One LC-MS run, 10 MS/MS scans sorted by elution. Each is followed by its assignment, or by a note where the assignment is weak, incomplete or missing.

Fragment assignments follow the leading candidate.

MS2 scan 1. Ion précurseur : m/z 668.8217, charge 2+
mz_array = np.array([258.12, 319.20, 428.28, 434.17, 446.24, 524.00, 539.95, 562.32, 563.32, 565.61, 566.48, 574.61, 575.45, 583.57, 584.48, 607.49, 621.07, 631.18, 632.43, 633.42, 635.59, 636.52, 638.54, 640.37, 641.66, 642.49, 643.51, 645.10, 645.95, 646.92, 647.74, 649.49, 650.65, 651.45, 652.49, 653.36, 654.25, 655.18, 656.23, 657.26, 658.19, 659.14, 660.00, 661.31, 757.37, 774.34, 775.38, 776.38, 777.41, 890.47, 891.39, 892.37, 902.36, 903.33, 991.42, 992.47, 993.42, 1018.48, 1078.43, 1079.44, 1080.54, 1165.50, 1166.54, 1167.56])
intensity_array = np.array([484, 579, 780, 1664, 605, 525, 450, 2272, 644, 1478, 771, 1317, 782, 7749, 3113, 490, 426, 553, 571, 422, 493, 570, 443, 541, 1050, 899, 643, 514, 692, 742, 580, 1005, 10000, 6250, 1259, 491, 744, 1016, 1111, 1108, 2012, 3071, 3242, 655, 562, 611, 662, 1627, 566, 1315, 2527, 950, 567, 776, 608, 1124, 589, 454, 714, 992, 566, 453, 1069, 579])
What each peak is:
y3 +TAK 319.20
y4 +D 434.17
y5 +Q 562.32
y6 +V 661.31
y7 +D 776.38
y8 +N(deam) 891.39
y9 +T 992.47
y10 +S 1079.44
y11 +S 1166.54
y11++ 583.57
y12++ +I 640.37
b3 +GIS 258.12
b5 +ST 446.24
b8 +N(deam)DV 775.38
b9 +Q 903.33
b10 +D 1018.48
b5-H2O 428.28
b7-H2O 658.19
b8-H2O 757.37
parent-H2O++ 660.00
y5 isotope 563.32
y7 isotope 777.41
y8 isotope 892.37
y9 isotope 993.42
y10 isotope 1080.54
y11 isotope 1167.56
Interpretation: GISSTN(deam)DVQDTAK (medium, 65%); alternatively GISSTNDVQDTAK with an M+1 precursor (very low, 25%)
Deamidation and a 13C precursor both add about 1 Da.

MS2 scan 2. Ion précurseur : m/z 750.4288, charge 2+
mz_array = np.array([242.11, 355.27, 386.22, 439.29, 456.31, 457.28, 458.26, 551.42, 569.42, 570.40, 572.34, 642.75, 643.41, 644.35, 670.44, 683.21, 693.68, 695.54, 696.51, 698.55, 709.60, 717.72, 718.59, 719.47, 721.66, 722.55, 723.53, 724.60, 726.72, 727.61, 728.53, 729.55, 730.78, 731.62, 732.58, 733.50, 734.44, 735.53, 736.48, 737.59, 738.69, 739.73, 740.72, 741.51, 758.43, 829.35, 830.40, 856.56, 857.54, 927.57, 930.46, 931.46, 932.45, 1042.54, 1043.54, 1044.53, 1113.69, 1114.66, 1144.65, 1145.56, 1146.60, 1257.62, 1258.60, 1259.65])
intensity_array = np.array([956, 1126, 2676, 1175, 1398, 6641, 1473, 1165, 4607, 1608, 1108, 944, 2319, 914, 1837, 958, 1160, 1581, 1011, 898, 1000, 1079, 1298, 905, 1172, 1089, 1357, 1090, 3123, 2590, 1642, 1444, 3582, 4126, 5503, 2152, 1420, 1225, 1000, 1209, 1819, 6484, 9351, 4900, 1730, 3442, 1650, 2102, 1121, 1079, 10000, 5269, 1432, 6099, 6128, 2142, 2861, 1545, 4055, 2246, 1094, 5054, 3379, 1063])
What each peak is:
y4 386.22
y5 +A 457.28
y6 +D 572.34
y7 +A 643.41
y8 +D 758.43
y9 +A 829.35
y10 +T 930.46
y11 +I 1043.54
y12 +T 1144.65
y13 +L 1257.62
y14++ +K 693.68
b2 +LK 242.11
b3 +L 355.27
b4 +T 456.31
b5 +I 569.42
b6 +T 670.44
b8 +AD 856.56
b9 +A 927.57
b10 +D 1042.54
b11 +A 1113.69
b5-H2O 551.42
b7-H2O 723.53
b4-NH3 or y5-H2O 439.29
parent-H2O++ 740.72
y5 isotope 458.26
b5 isotope 570.40
y7 isotope 644.35
y9 isotope 830.40
b8 isotope 857.54
y10 isotope 931.46
y11 isotope 1044.53
b11 isotope 1114.66
y12 isotope 1145.56
y13 isotope 1258.60
Interpretation: LKLTITADADAPAAK with an M+1 precursor (high, 99%)
Modifications: none
Chemical formula: C66H115N17O22

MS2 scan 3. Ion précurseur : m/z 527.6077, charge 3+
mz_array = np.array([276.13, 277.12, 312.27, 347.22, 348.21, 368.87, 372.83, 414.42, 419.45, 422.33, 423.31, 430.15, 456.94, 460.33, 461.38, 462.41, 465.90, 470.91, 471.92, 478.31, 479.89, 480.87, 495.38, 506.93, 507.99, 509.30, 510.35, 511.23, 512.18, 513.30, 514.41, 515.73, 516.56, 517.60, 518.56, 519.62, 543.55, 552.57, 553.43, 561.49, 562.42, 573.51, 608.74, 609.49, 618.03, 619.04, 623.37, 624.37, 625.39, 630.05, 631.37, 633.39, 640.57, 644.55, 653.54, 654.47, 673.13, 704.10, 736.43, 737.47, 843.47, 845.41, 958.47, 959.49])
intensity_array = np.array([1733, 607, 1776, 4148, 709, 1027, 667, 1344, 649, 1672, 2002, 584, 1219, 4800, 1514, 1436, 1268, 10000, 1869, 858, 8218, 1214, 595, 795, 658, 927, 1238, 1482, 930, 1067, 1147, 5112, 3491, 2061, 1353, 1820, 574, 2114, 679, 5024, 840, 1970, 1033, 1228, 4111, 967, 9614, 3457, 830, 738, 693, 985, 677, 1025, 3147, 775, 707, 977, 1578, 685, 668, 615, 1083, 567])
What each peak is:
y2 +TR 276.13
y3 +A 347.22
y4 +I 460.33
y5 +Y 623.37
y5++ 312.27
y6 +I 736.43
y6++ 368.87
y7++ +T 419.45
y11++ 640.57
y12+++ +D 465.90
b3 +WDK 430.15
b6++ +N(deam)QA 372.83
b7 +T 845.41
b7++ 423.31
b8 +I 958.47
b8++ 479.89
b9++ +Y 561.49
b10++ +I 618.03
b11++ +A 653.54
b12++ +T 704.10
y11-H2O++ 631.37
b7-H2O++ 414.42
b8-H2O++ 470.91
b11-H2O++ 644.55
y4 isotope 461.38
y5 isotope 624.37
y6 isotope 737.47
b8 isotope 959.49
Interpretation: WDKN(deam)QATIYIATR (fairly high, 85%); alternatively WDKNQ(deam)ATIYIATR (very low, 15%)
Positional isomers that this scan does not fully resolve.
Modifications: deamidation on N4
Chemical formula: C71H109N19O22

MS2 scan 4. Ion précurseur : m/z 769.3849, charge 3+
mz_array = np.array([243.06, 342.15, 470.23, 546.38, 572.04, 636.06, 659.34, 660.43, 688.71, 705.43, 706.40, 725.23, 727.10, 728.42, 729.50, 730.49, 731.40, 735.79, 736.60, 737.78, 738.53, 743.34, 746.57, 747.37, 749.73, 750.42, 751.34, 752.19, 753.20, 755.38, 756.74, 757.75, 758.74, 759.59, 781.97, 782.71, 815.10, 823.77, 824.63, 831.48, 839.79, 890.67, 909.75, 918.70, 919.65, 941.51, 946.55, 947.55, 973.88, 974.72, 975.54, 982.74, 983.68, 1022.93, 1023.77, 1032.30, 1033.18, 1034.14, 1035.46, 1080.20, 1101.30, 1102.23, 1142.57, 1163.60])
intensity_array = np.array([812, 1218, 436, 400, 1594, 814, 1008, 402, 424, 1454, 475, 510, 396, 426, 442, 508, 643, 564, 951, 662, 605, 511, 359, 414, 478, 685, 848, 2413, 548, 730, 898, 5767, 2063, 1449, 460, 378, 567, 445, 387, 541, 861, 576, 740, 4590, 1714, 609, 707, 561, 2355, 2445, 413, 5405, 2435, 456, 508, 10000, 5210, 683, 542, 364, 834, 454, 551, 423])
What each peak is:
y5 546.38
y6 +I 659.34
y7 +A 730.49
y8 +T 831.48
y9 +D 946.55
y11 +PV 1142.57
y11++ 572.04
y12++ +K 636.06
y14++ +YE 781.97
y15++ +D 839.79
y17++ +GT 918.70
y18++ +Q 982.74
y19++ +V 1032.30
b2 +NQ 243.06
b3 +V 342.15
b4 +Q 470.23
b7 +GTD 743.34
b9 +YE 1035.46
b10 +K 1163.60
b20++ 1080.20
y18-H2O++ or y18-NH3++ 973.88
y6 isotope 660.43
Interpretation: NQVQGTDYEKPVDTAINAVDK with an M+1 precursor (high, 99%)
Modifications: none
Chemical formula: C98H157N27O37

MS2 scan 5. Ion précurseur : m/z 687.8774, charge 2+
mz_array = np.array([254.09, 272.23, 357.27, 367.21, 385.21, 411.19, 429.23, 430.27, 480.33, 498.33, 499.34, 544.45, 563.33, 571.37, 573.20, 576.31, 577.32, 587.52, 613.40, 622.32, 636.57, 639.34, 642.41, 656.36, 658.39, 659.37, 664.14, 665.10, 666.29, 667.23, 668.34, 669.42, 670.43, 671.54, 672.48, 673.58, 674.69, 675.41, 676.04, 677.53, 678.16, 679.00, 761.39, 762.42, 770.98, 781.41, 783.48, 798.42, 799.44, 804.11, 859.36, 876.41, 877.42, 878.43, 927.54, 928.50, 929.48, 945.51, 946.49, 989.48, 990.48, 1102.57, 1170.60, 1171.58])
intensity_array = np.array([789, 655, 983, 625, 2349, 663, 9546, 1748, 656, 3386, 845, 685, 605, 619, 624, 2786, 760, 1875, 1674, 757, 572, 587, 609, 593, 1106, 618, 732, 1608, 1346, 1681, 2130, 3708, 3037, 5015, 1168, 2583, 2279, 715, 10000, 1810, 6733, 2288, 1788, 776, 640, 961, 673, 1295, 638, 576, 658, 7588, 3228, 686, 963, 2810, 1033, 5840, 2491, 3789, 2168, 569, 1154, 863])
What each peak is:
y4 429.23
y5 +F 576.31
y7 +AN 761.39
y8 +D 876.41
y9 +I 989.48
y10 +L 1102.57
y11++ +A 587.52
b3 +ISA 272.23
b4 +L 385.21
b5 +I 498.33
b6 +D 613.40
b8 +AN 798.42
b9 +F 945.51
b11 +PQ 1170.60
y4-H2O 411.19
y8-NH3 859.36
b3-H2O 254.09
b4-H2O 367.21
b5-H2O 480.33
b8-NH3 781.41
b9-H2O 927.54
b9-NH3 928.50
a4 357.27
a7 656.36
parent-H2O++ 678.16
y4 isotope 430.27
b5 isotope 499.34
y5 isotope 577.32
y7 isotope 762.42
b8 isotope 799.44
y8 isotope 877.42
b9-NH3 isotope 929.48
b9 isotope 946.49
y9 isotope 990.48
b11 isotope 1171.58
Interpretation: ISALIDANFPQGK with an M+1 precursor (high, 99%)
Modifications: none
Chemical formula: C62H100N16O19

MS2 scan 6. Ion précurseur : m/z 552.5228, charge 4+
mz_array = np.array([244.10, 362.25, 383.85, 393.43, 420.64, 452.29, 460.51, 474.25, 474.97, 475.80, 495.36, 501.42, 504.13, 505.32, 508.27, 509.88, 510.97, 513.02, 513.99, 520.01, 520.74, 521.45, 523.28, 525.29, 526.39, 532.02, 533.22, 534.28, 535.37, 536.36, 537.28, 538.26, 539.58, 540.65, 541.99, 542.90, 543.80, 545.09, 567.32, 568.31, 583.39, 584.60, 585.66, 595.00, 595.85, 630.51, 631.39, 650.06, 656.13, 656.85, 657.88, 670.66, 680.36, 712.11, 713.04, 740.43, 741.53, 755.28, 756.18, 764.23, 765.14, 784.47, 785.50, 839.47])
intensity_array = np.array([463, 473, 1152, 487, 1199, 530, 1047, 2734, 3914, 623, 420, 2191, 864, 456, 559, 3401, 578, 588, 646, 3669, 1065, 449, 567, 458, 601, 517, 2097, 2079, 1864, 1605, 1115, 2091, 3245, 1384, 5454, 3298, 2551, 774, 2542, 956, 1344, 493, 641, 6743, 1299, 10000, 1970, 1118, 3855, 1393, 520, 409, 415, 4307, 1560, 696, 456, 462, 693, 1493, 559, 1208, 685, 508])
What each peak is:
y3 +NYR 452.29
y4 +D 567.32
y5 +I 680.36
y9++ 595.00
y10++ +A 630.51
y10+++ 420.64
y11++ +Y 712.11
y11+++ 474.97
y13+++ +SN 541.99
b5 583.39
b7 +SN 784.47
b9++ +YA 509.88
b10++ +G 538.26
b13++ +HQW 764.23
y4 isotope 568.31
b7 isotope 785.50
Interpretation: IQVLESNYAGHQWIDNYR with an M+1 precursor (fairly high, 95%)
Modifications: none
Chemical formula: C99H144N28O30

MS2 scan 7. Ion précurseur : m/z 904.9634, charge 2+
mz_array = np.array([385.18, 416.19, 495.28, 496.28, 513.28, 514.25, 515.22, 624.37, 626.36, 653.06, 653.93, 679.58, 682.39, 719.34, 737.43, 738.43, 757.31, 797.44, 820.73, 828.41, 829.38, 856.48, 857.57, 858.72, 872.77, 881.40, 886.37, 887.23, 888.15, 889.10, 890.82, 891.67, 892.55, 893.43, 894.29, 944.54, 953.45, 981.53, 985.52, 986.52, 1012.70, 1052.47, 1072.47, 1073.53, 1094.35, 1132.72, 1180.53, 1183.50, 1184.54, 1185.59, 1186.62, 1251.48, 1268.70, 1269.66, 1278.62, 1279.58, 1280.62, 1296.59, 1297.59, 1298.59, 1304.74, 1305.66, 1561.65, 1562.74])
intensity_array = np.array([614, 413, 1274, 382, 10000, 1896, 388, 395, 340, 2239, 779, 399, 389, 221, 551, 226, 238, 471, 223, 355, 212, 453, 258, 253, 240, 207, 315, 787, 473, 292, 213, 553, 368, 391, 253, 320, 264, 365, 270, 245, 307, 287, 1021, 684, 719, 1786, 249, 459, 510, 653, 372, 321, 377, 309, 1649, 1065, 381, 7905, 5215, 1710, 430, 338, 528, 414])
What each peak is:
y6 682.39
y7 +D 797.44
y9 +AL 981.53
y10 +A 1052.47
y11 +Q 1180.53
y12 +A 1251.48
y12++ 626.36
y16++ 856.48
b7 757.31
b8 +A 828.41
b10 +AL 1012.70
y8-NH3 893.43
b9-H2O 881.40
b8 isotope 829.38
y8-NH3 isotope 894.29
Interpretation: PSFIIAQAALDSDFGEK (medium, 75%); alternatively something unlisted (very low, 25%)

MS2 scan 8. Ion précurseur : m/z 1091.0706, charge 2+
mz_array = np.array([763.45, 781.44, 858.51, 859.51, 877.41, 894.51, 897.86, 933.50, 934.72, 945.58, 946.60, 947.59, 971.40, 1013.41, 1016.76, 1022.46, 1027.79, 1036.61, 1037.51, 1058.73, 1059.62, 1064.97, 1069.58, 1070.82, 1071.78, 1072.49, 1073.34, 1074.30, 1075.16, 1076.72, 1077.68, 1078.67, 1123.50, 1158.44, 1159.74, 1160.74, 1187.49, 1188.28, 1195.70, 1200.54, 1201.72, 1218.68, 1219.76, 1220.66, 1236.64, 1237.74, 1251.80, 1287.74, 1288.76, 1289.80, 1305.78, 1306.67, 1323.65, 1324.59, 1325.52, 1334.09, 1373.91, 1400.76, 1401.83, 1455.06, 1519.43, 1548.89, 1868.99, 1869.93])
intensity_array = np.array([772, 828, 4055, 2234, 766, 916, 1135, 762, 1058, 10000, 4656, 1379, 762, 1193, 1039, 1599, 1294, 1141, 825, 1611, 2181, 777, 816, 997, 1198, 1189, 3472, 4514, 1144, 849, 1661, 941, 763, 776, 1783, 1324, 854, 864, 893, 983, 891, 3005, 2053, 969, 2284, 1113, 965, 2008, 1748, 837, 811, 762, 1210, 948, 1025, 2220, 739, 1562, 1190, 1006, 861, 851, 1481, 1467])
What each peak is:
y8 858.51
y9 +S 945.58
y10 +I 1058.73
y11 +T 1159.74
y12 +Q 1287.74
y13 +I 1400.76
b7 781.44
b8 +I 894.51
b9 +Q 1022.46
b10 +T 1123.50
b11 +I 1236.64
b12 +S 1323.65
b7-H2O 763.45
b8-NH3 877.41
b11-H2O 1218.68
y8 isotope 859.51
y9 isotope 946.60
y11 isotope 1160.74
b11-H2O isotope 1219.76
b11 isotope 1237.74
y12 isotope 1288.76
b12 isotope 1324.59
y13 isotope 1401.83
Interpretation: SDQTTTFIQTISPTAIEISK (fairly high, 90%)
Modifications: none
Chemical formula: C95H157N23O35
Peptide ends: one end was not made by the enzyme

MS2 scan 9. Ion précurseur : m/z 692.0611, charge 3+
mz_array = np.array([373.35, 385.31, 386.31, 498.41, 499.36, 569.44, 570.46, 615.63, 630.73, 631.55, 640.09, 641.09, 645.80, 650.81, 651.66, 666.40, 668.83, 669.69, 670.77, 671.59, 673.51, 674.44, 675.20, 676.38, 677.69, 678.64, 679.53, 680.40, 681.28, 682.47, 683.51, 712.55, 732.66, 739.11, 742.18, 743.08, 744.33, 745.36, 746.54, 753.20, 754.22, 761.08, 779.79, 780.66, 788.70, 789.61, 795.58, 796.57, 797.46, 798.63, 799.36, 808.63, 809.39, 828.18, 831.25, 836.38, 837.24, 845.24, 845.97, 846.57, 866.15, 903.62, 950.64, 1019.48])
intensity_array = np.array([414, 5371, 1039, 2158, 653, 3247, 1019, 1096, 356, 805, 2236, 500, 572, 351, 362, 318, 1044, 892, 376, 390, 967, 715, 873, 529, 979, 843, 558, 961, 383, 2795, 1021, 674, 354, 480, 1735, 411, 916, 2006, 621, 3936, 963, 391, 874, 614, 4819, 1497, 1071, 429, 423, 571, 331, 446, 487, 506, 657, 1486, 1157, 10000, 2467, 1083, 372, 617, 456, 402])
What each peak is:
y3 +PLR 385.31
y4 +I 498.41
y5 +A 569.44
y6 +I 682.47
y7 +L 795.58
b8 809.39
b12++ 640.09
b14++ +LI 753.20
b15++ +A 788.70
b16++ +I 845.24
y3 isotope 386.31
y4 isotope 499.36
y5 isotope 570.46
y6 isotope 683.51
Interpretation: GHGVMVLDINNQLIAIPLR with an M+1 precursor (fairly high, 85%); alternatively something unlisted (very low, 15%)
Modifications: none
Chemical formula: C92H157N27O25S

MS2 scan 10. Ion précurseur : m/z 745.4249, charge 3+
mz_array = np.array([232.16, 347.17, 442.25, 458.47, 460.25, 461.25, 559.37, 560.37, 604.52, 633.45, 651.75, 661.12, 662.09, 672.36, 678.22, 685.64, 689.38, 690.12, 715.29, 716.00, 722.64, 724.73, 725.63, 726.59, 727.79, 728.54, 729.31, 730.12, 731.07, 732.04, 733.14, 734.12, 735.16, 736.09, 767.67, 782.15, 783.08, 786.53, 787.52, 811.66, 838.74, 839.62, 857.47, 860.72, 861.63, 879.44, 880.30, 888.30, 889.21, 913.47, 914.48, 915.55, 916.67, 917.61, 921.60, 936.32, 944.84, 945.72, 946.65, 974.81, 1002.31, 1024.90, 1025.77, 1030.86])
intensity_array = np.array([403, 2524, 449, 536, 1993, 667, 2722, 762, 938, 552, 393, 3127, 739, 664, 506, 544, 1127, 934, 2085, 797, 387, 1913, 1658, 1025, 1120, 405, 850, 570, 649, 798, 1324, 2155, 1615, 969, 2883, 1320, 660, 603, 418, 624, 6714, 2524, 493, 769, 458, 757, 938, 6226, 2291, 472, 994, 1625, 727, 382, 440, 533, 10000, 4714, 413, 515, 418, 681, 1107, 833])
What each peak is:
y2 +GR 232.16
y3 +N(deam) 347.17
y4 +L 460.25
y5 +V 559.37
y6 +I 672.36
y7 +N 786.53
y8 +A 857.47
y9 +G 914.48
b12++ 604.52
b13++ +L 661.12
b14++ +G 689.38
b15++ +A 724.73
b16++ +N 782.15
b17++ +I 838.74
b18++ +V 888.30
b19++ +L 944.84
b21++ +N(deam)G 1030.86
y4-H2O 442.25
y4 isotope 461.25
y5 isotope 560.37
Interpretation: GIGLAIAHQFAQLGANIVLN(deam)GR (fairly high, 90%)
Modifications: deamidation on N20
Chemical formula: C100H164N30O28

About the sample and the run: The study's record names Streptococcus agalactiae FSL S3-026 and Streptococcus dysgalactiae subsp. equisimilis SK1249. Digestion enzyme: trypsin. Fragment tolerance: 0.5 m/z.